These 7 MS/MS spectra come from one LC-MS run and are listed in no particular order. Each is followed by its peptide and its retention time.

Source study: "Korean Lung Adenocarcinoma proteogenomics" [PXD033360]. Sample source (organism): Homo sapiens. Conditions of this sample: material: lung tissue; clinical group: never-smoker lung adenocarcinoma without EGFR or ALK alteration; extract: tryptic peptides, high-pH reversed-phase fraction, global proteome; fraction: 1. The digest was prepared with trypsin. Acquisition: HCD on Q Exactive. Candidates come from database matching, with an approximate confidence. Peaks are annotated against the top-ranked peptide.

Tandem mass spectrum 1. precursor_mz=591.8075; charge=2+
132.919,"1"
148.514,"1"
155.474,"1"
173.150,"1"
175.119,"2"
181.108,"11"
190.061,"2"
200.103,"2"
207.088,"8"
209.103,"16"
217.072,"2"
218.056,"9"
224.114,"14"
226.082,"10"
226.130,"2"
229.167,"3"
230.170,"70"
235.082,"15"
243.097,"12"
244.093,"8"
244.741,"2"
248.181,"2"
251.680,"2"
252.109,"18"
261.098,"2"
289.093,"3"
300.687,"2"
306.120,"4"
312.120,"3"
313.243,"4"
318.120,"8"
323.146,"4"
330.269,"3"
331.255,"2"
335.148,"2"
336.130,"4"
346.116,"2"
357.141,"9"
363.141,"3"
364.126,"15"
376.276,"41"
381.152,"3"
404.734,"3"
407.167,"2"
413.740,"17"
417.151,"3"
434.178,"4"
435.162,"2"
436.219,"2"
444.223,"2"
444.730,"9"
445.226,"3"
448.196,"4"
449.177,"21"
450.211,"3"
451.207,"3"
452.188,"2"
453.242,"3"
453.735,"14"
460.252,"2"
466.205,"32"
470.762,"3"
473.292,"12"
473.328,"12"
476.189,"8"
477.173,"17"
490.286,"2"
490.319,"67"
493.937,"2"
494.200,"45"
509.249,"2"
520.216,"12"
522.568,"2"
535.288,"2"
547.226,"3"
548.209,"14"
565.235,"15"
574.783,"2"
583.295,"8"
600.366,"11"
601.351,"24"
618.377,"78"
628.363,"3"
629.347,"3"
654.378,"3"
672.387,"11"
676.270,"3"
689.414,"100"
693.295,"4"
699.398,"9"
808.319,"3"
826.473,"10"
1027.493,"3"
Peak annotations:
mz,ion
376.276,y1
490.319,y2
618.377,y3
689.414,y4
826.473,y5
413.740,y5++
470.762,y6++
535.288,y7++
243.097,b2
357.141,b3
494.200,b4
565.235,b5
693.295,b6
473.292,y2-NH3
600.366,y3-H2O
601.351,y3-NH3
672.387,y4-NH3
476.189,b4-H2O
477.173,b4-NH3
547.226,b5-H2O
548.209,b5-NH3
676.270,b6-NH3
466.205,a4
583.295,prec-NH3++
181.108,HA-CO internal
200.103,AQ internal
209.103,HA internal
224.114,NH-CO internal
226.082,EN-H2O internal
244.093,EN internal
252.109,NH internal
323.146,NHA internal
363.141,ENH-H2O internal
381.152,ENH internal
451.207,NHAQ internal
452.188,ENHA internal
230.170,whole tag
Best match: [Acetyl]-AENHAQNK[TMT6plex] (prob. 99%)
Elution time: 61.1 minutes

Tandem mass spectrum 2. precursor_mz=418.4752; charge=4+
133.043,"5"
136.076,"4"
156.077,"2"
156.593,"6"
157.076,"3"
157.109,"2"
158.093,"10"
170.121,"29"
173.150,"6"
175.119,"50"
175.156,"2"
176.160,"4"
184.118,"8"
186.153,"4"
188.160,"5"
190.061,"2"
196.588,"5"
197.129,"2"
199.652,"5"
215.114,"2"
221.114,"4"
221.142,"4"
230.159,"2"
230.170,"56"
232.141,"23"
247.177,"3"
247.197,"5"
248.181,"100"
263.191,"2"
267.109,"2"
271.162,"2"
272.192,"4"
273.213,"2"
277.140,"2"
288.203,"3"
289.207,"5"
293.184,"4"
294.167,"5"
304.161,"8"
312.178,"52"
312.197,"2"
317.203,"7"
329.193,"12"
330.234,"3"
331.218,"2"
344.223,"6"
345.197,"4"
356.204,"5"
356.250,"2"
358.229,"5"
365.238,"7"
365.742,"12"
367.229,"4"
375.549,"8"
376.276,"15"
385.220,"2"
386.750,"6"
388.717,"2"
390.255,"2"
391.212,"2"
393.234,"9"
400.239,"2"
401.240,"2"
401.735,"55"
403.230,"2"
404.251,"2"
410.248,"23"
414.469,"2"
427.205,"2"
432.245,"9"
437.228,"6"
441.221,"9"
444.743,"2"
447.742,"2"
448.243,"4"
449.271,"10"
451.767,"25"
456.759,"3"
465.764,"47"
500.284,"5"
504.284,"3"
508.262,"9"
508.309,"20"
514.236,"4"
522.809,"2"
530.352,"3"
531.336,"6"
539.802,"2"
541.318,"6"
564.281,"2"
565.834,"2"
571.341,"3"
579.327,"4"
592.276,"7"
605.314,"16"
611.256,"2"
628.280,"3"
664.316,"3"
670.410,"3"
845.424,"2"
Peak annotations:
mz,ion
175.119,y1
312.178,y2
156.593,y2++
427.205,y3
514.236,y4
628.280,y5
317.203,b1
531.336,b3
344.223,b4++
401.735,b5++
465.764,b6++
579.327,b8++
157.109,y1-H2O
158.093,y1-NH3
294.167,y2-H2O
611.256,y5-NH3
400.239,b2-H2O
670.410,b4-NH3
456.759,b6-H2O++
289.207,a1
390.255,a2
385.220,LRD internal
230.170,whole tag
Best match: [TMT6plex]-STLRDQINSDHR (prob. 99%)
Elution time: 78.1 minutes

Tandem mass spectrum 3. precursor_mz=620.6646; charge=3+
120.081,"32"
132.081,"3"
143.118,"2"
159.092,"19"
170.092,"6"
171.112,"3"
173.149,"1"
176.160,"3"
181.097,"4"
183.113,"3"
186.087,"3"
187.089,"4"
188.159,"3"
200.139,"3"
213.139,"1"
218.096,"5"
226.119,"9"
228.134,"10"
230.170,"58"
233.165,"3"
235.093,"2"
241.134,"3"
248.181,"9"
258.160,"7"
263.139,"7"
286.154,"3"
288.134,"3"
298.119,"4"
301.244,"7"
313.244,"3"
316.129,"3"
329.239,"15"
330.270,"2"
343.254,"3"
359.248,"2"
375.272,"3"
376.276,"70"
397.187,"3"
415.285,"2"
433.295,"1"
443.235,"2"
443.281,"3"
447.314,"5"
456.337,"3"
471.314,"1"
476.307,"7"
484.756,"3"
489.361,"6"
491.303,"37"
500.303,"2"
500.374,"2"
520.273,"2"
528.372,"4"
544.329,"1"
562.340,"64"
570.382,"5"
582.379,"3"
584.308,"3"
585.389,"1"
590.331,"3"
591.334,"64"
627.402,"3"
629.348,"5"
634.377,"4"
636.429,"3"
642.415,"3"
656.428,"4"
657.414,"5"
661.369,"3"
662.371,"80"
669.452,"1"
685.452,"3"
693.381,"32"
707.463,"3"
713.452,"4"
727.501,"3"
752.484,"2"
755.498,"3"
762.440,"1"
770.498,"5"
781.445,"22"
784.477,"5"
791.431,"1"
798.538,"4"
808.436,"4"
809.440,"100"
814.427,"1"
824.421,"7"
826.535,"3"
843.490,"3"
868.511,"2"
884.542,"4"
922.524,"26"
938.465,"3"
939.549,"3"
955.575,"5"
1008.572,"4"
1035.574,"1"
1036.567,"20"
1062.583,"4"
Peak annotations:
mz,ion
376.276,y1
491.303,y2
562.340,y3
693.381,y4
824.421,y5
938.465,y6
329.239,b1
476.307,b2
591.334,b3
662.371,b4
809.440,b5
922.524,b6
1036.567,b7
359.248,y1-NH3
544.329,y3-H2O
791.431,b5-H2O
301.244,a1
634.377,a4
781.445,a5
1008.572,a7
200.139,LN-CO internal
228.134,LN internal
120.081,immonium F
230.170,whole tag
Best match: [TMT6plex]-VFDAFLNMMADK[TMT6plex] (prob. 99%)
Elution time: 180.2 minutes

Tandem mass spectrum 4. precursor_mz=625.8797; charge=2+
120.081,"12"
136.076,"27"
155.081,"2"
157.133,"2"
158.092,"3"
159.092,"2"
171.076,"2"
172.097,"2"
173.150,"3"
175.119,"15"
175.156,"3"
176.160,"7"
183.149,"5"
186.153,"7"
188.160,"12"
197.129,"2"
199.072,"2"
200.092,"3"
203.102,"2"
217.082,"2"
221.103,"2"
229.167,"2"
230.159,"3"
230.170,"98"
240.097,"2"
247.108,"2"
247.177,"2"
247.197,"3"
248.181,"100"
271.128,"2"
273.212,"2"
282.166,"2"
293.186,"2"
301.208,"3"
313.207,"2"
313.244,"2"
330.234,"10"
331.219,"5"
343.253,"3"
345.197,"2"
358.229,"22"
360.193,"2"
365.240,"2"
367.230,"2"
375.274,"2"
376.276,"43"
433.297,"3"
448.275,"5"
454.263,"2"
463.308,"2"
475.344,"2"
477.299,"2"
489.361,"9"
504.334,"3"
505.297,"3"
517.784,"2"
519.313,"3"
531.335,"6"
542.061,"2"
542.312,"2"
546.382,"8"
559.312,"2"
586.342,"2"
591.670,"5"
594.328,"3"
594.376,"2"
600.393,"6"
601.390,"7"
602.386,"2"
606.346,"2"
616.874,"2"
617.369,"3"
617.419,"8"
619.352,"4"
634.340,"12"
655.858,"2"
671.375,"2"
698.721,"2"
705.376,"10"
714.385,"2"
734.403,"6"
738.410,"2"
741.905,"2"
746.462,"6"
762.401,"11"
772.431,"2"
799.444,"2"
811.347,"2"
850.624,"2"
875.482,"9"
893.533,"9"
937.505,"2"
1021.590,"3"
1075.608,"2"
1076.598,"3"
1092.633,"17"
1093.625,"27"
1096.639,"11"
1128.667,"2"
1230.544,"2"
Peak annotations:
mz,ion
376.276,y1
475.344,y2
546.382,y3
617.419,y4
746.462,y5
893.533,y6
358.229,b1
505.297,b2
634.340,b3
705.376,b4
875.482,b6
600.393,y4-NH3
330.234,a1
477.299,a2
606.346,a3
616.874,prec-H2O++
617.369,prec-NH3++
120.081,immonium F
230.170,whole tag
Best match: [TMT6plex]-QFEAAVK[TMT6plex] (prob. 99%)
Elution time: 121.3 minutes

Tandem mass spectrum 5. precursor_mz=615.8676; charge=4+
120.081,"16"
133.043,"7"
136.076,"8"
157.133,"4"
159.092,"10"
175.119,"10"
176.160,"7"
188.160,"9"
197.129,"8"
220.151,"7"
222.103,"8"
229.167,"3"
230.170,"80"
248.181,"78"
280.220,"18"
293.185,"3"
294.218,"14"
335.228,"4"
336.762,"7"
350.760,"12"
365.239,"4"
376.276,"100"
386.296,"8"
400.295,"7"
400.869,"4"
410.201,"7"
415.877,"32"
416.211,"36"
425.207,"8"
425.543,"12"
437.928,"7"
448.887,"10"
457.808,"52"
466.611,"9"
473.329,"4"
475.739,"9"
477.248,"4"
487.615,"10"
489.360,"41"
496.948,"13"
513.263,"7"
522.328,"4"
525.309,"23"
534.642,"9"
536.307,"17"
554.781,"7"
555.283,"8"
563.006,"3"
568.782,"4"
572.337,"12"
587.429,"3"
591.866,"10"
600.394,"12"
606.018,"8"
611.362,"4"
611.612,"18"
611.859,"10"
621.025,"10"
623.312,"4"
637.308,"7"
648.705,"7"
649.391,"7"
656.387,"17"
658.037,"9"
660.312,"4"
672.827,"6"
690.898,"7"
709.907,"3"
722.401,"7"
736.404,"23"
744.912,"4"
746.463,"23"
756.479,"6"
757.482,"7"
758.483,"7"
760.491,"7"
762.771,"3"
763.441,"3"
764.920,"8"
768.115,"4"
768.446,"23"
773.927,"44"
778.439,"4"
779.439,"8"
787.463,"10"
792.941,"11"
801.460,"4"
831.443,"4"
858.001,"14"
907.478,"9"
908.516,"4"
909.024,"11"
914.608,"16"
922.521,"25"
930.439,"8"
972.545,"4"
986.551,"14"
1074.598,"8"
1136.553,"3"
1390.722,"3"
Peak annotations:
mz,ion
376.276,y1
489.360,y2
746.463,y4
773.927,y10++
831.443,y11++
587.429,b1
294.218,b1++
350.760,b2++
400.295,b3++
914.608,b4
457.808,b4++
522.328,b5++
744.912,b8++
496.948,b8+++
801.460,b9++
534.642,b9+++
858.001,b10++
572.337,b10+++
922.521,b11++
986.551,b12++
658.037,b12+++
600.394,y3-NH3
764.920,y10-H2O++
591.866,b6-NH3++
656.387,b7-NH3++
736.404,b8-NH3++
792.941,b9-NH3++
611.362,prec-H2O++++
611.612,prec-NH3++++
133.043,immonium C(cam)
230.170,whole tag
611.859,prec-NH3++++ 13C
Best match: [TMT6plex]-K[TMT6plex]LVDEREC[Carbamidomethyl]LLEQIK[TMT6plex] (prob. 99%)
Elution time: 142.4 minutes

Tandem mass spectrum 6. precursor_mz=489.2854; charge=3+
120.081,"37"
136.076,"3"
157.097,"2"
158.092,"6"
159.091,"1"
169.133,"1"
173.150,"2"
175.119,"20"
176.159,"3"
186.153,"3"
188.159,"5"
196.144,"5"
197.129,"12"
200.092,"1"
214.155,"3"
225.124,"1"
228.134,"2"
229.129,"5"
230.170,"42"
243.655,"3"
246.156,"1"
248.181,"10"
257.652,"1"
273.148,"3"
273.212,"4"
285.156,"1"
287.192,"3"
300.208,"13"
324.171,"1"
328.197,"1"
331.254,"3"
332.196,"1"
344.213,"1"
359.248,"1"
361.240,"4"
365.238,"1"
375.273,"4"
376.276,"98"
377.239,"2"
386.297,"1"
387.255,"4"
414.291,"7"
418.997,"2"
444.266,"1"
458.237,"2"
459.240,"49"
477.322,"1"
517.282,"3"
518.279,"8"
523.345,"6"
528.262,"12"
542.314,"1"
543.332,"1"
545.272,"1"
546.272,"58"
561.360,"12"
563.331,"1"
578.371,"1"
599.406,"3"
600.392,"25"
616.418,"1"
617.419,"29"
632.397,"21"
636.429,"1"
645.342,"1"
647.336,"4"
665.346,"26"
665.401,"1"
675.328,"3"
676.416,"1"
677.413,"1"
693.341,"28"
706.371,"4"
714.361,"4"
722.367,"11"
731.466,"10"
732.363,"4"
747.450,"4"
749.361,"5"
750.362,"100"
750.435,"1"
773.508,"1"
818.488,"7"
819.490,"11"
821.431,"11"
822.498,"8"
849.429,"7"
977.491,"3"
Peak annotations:
mz,ion
376.276,y1
617.419,y3
773.508,y5
387.255,y5++
287.192,b1
344.213,b2
459.240,b3
546.272,b4
693.341,b5
750.362,b6
849.429,b7
977.491,b8
359.248,y1-NH3
599.406,y3-H2O
600.392,y3-NH3
528.262,b4-H2O
675.328,b5-H2O
518.279,a4
665.346,a5
722.367,a6
821.431,a7
157.097,GV internal
228.134,VQ internal
285.156,GVQ internal
120.081,immonium F
230.170,whole tag
Best match: [TMT6plex]-GGDSFGVQIK[TMT6plex] (prob. 99%)
Likely also present: [TMT6plex]-ALFAVAR, 2+, precursor 488.81. Ions: y1 175.119, y2 246.156, b2 414.291, b3 561.360, y5 563.331, b4 632.397, y6 676.416, b5 731.466
Elution time: 135.6 minutes

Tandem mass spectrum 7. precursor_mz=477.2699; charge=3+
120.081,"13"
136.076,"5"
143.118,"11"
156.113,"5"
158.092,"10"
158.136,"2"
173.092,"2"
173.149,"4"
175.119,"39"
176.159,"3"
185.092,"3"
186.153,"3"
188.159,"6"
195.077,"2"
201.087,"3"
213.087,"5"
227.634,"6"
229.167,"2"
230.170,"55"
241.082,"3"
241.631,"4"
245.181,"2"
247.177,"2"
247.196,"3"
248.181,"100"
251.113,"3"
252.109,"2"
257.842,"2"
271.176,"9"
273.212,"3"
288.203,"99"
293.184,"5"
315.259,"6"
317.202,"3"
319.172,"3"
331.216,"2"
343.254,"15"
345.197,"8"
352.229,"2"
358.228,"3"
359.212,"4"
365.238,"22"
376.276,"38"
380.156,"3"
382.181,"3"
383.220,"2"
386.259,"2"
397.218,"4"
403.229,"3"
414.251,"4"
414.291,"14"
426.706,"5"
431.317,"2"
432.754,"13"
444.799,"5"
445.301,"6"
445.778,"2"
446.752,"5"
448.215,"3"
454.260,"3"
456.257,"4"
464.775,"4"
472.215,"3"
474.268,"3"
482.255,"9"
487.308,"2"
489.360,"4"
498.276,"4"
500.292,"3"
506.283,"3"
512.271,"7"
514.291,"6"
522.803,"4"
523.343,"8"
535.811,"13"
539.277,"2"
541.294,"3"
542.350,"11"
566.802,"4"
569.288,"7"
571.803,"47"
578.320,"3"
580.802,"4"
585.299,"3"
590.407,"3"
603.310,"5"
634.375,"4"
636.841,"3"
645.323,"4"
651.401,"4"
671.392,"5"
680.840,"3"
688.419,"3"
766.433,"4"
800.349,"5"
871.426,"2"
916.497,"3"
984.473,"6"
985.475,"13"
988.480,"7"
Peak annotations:
mz,ion
175.119,y1
288.203,y2
403.229,y3
474.268,y4
603.310,y5
343.254,b1
414.291,b2
542.350,b3
671.392,b4
414.251,b5++
514.291,b7++
571.803,b8++
158.092,y1-NH3
271.176,y2-NH3
456.257,y4-H2O
585.299,y5-H2O
871.426,y7-NH3
315.259,a1
472.215,READ internal
230.170,whole tag
Best match: [TMT6plex]-LAQEREADLR (prob. 99%)
Elution time: 91.4 minutes